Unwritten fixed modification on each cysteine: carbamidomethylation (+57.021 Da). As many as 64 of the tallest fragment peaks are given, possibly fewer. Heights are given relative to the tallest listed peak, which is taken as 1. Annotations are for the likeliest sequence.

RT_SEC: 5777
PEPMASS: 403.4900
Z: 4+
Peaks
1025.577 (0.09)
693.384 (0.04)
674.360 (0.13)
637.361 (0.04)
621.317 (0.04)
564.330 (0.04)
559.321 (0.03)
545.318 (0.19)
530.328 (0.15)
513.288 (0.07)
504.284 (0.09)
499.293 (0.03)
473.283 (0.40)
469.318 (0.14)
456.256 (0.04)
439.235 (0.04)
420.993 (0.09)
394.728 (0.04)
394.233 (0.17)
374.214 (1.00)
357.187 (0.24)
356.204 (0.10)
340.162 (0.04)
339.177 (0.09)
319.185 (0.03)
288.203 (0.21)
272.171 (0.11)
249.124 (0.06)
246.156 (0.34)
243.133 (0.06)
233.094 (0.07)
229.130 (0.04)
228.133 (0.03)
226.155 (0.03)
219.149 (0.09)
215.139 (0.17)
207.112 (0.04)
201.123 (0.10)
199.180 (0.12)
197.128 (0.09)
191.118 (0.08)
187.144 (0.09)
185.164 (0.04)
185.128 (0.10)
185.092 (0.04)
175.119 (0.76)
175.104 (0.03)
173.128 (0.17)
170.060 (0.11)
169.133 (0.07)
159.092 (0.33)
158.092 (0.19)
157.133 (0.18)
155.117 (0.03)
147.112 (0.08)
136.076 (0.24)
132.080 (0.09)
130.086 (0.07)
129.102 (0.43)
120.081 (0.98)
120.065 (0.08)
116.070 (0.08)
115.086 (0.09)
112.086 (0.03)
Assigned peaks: 112.086 [Imm-R-NH3] | 158.092 [b2²⁺] | 159.092 [Imm-W] | 175.119 [y1] | 229.130 [y2-NH3] | 246.156 [y2] | 356.204 [y3-H2O] | 357.187 [y3-NH3] | 374.214 [y3] | 456.256 [y4-NH3] | 473.283 [y4] | 504.284 [b9-H2O²⁺] | 513.288 [b9²⁺] | 1025.577 [b9]
Sequence: WKDKPVALSIVQAR, probability 0.90
Chemical formula: C74H123N21O19 | Monoisotopic mass: 1609.9304 Da | Intensity explained: 40% | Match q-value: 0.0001 | Measured neutral mass: 1609.931 Da | Stretches of unproven order: W1-K2, D3-S9

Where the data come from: Sample details: organism: cyanobacterial consortium (Candidatus Phormidium alkaliphilum with heterotrophic bacteria); material: cell pellet; treatment: 13C-bicarbonate (2% 13C); setting: stirred photobioreactor, 16:8 h light:dark. Digestion of the proteins employed trypsin. Instrument: Q Exactive (fragmentation by HCD).